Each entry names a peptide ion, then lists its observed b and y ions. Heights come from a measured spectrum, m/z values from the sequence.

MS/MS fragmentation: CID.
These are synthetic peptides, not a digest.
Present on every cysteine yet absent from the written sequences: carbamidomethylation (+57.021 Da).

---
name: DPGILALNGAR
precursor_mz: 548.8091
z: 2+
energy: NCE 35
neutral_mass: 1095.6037
mz: [175.119,213.087,246.156,270.108,301.174,303.178,357.716,383.193,414.259,417.220,442.769,491.296,496.277,530.305,567.314,601.342,680.398,714.426,794.441,827.510,851.462,884.531,922.499,981.584]
intensity: [16,54,10,179,1,51,11,346,3,158,16,59,286,217,158,398,135,1000,47,35,15,38,22,1]
assignment: ["y1+","b2+","y2+","b3+","y6++","y3+","y7++","b4+","y8++","y4+","y9++","y10++","b5+","y5+","b6+","y6+","b7+","y7+","b8+","y8+","b9+","y9+","b10+","y10+"]

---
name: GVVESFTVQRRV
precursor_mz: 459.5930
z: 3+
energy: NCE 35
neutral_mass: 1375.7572
mz: [157.097,256.166,274.187,279.677,329.211,379.735,385.208,430.288,453.269,472.240,496.785,552.296,558.347,561.307,610.841,619.309,630.346,657.415,660.375,720.356,758.463,819.425,947.483]
intensity: [129,83,1,2,10,19,39,1,27,11,318,14,2,1000,1000,4,30,1,1,2,1,1,1]
assignment: ["b2+","b3+","y2+","y4++","y5++","y6++","b4+","y3+","y7++","b5+","y8++","b10++","y4+","y9++","y10++","b6+","b11++","y5+","y11++","b7+","y6+","b8+","b9+"]

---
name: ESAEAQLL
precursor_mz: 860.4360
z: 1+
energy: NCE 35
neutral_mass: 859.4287
mz: [245.186,288.119,373.245,417.162,444.282,488.199,573.324,616.257,644.361,729.341,731.393]
intensity: [1,10,56,24,34,49,36,296,41,1000,14]
assignment: ["y2+","b3+","y3+","b4+","y4+","b5+","y5+","b6+","y6+","b7+","y7+"]

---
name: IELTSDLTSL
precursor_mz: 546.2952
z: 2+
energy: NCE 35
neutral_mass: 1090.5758
mz: [219.134,243.134,320.182,356.218,433.266,457.266,635.325,659.325,736.372,772.409,849.456,873.456,960.488,978.499]
intensity: [74,1000,90,238,226,284,129,149,146,39,279,64,220,33]
assignment: ["y2+","b2+","y3+","b3+","y4+","b4+","y6+","b6+","y7+","b7+","y8+","b8+","b9+","y9+"]

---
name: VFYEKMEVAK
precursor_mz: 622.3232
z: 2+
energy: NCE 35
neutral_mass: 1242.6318
mz: [218.150,247.144,289.154,317.218,334.176,353.202,410.207,417.723,446.261,464.218,499.255,513.752,539.250,549.270,572.789,577.301,667.345,705.396,798.385,834.439,927.428,997.502,1026.496,1097.534,1144.571]
intensity: [38,124,1,70,1,12,53,10,60,7,1000,4,64,10,684,241,15,304,42,300,97,691,91,121,31]
assignment: ["y2+","b2+","y5++","y3+","b5++","y6++","b3+","y7++","y4+","b7++","y8++","b8++","b4+","b9++","y9++","y5+","b5+","y6+","b6+","y7+","b7+","y8+","b8+","b9+","y9+"]

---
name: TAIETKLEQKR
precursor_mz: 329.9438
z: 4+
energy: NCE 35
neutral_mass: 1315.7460
mz: [101.743,152.111,173.092,175.119,216.140,225.138,286.176,301.519,303.214,337.203,344.533,379.226,381.552,382.228,401.251,405.907,415.219,431.272,443.748,451.775,507.777,516.266,516.296,560.315,571.824,572.838,644.361,673.399]
intensity: [1,1,88,17,53,2,14,367,4,12,5,6,11,1000,7,451,29,3,28,151,41,134,134,1,1,8,1,1]
assignment: ["y2+++","y2++","b2+","y1+","y3++","y5+++","b3+","y7+++","y2+","y5++","y8+++","b7++","b10+++","y9+++","y6++","y10+++","b4+","y3+","b8++","y7++","b9++","b5+","y8++","y4+","b10++","y9++","b6+","y5+"]

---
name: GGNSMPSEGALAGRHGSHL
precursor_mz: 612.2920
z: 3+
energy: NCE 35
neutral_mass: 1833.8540
mz: [207.111,229.093,269.161,316.125,356.193,382.202,413.214,447.166,474.262,509.781,538.291,544.218,550.273,602.813,631.250,643.301,646.329,694.855,706.374,740.341,760.293,760.375,763.396,803.891,817.315,834.433,852.387,860.913,888.352,889.424,947.517,1001.436,1018.554,1075.576]
intensity: [1,8,2,16,5,10,6,62,4,6,31,5,11,97,2,1,12,1000,3,2,180,180,4,130,5,11,10,6,1,3,2,1,1,1]
assignment: ["y4++","b3+","y2+","b4+","y3+","y7++","y4+","b5+","y9++","y10++","y11++","b6+","y5+","y12++","b7+","b14++","y13++","y14++","y6+","b16++","b8+","y15++","y7+","y16++","b9+","y8+","b18++","y17++","b10+","y18++","y9+","b11+","y10+","y11+"]

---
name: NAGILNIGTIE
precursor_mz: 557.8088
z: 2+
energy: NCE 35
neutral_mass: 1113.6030
mz: [148.060,186.087,243.109,261.145,356.193,362.192,419.214,469.277,532.298,583.320,646.341,696.404,753.425,759.425,854.473,872.509,929.530,967.557,1000.567]
intensity: [1,55,137,247,379,45,459,728,564,360,1000,482,57,423,360,12,28,696,2]
assignment: ["y1+","b2+","b3+","y2+","b4+","y3+","y4+","b5+","y5+","b6+","y6+","b7+","b8+","y7+","b9+","y8+","y9+","b10+","y10+"]

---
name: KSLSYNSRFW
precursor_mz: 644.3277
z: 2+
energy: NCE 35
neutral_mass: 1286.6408
mz: [205.097,216.134,329.218,347.182,352.166,355.174,416.250,468.749,480.222,508.267,536.764,542.283,579.314,580.280,595.299,693.357,709.342,780.389,872.405,936.490,959.437,1072.521,1083.558,1159.553]
intensity: [30,32,34,6,78,1,28,121,10,54,14,160,66,22,171,29,359,17,408,92,731,512,23,1000]
assignment: ["y1+","b2+","b3+","b6++","y2+","y5++","b4+","b8++","y7++","y3+","y8++","b9++","b5+","y9++","y4+","b6+","y5+","b7+","y6+","b8+","y7+","y8+","b9+","y9+"]

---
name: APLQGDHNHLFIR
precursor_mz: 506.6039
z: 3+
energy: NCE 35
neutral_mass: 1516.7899
mz: [169.097,175.119,274.681,282.181,288.203,343.211,360.177,400.232,410.240,417.199,435.271,467.261,468.762,485.728,526.275,542.270,548.355,554.786,582.288,615.804,618.815,672.346,675.357,685.414,719.347,723.884,799.457,833.390,936.516,970.449,1051.543,1108.565]
intensity: [51,20,4,39,19,43,12,50,77,39,209,5,323,242,22,104,161,507,148,34,296,34,1000,59,37,143,25,14,14,4,1,3]
assignment: ["b2+","y1+","y4++","b3+","y2+","y5++","b7++","y6++","b4+","b8++","y3+","b5+","y7++","b9++","y8++","b10++","y4+","y9++","b6+","b11++","y10++","b12++","y11++","y5+","b7+","y12++","y6+","b8+","y7+","b9+","y8+","y9+"]

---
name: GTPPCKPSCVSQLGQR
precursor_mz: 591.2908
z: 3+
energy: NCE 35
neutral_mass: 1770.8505
mz: [175.119,256.129,301.174,303.178,321.157,344.690,353.182,360.199,369.684,394.225,413.200,473.283,474.240,493.215,513.213,542.749,566.282,586.265,601.342,630.330,641.308,650.295,688.374,706.837,710.345,735.347,758.872,787.442,799.377,807.398,825.392,947.473,985.423,1034.505,1084.491,1131.557,1171.523,1259.652,1299.582,1469.688]
intensity: [10,4,9,16,2,14,6,124,5,13,11,77,34,33,20,70,19,18,33,34,26,50,105,62,32,25,303,34,50,1000,11,3,10,11,9,6,2,1,1,1]
assignment: ["y1+","b3+","y5++","y2+","b6++","y6++","b4+","y3+","b7++","y7++","b8++","y4+","y8++","b9++","b5+","b10++","y10++","b11++","y5+","y11++","b6+","b12++","y6+","b13++","y12++","b14++","y13++","y7+","b15++","y14++","b8+","y8+","b9+","y9+","b10+","y10+","b11+","y11+","b12+","b14+"]

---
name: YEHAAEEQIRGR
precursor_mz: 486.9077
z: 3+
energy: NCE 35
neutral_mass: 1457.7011
mz: [175.119,215.590,251.108,251.166,286.627,351.148,388.242,415.669,430.172,444.238,479.757,501.209,501.326,515.275,536.241,572.246,583.805,614.291,629.384,642.802,648.326,701.289,758.427,830.332,887.469,958.390,958.506,1029.544,1071.474]
intensity: [8,3,5,5,1,1,1,6,204,127,372,69,69,4,3,27,1000,5,22,5,168,47,6,21,1,4,4,1,1]
assignment: ["y1+","b3++","b4++","y4++","b5++","b6++","y3+","b7++","b3+","y7++","y8++","b4+","y4+","y9++","b9++","b5+","y10++","b10++","y5+","b11++","y11++","b6+","y6+","b7+","y7+","b8+","y8+","y9+","b9+"]

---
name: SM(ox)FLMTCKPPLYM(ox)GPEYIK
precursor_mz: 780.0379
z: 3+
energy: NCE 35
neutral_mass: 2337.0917
mz: [235.075,260.197,325.181,382.143,423.260,427.210,495.227,508.224,508.742,552.303,565.284,605.277,626.268,649.356,662.336,706.377,726.384,727.315,743.351,806.399,845.379,853.412,856.923,887.346,893.905,922.443,978.985,1015.441,1016.476,1039.958,1096.500,1112.494,1129.560,1226.613,1322.630,1323.665,1689.751]
intensity: [53,6,6,202,18,19,145,4,25,21,32,22,122,61,243,99,145,114,36,233,54,65,763,72,12,1000,429,36,89,8,30,14,19,13,10,67,1]
assignment: ["b2+","y2+","y5++","b3+","y3+","y7++","b4+","b8++","y8++","y4+","y9++","b10++","b5+","y5+","y11++","y6+","y12++","b6+","b12++","y13++","b14++","y7+","y14++","b7+","b15++","y15++","y16++","b8+","y8+","b17++","b18++","b9+","y9+","y10+","b11+","y11+","b14+"]

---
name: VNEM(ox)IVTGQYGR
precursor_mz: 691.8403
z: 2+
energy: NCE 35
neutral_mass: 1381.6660
mz: [214.119,232.140,341.169,343.161,395.204,447.246,490.197,520.763,523.262,580.284,585.285,603.281,642.306,681.331,702.349,780.400,803.397,860.418,893.484,988.477,1040.519,1151.540,1169.562,1208.562,1283.605]
intensity: [27,75,1,52,272,3,109,35,109,706,185,315,101,1000,140,848,124,39,287,134,159,104,111,23,3]
assignment: ["b2+","y2+","y6++","b3+","y3+","y8++","b4+","y9++","y4+","y5+","y10++","b5+","y11++","y6+","b6+","y7+","b7+","b8+","y8+","b9+","y9+","b10+","y10+","b11+","y11+"]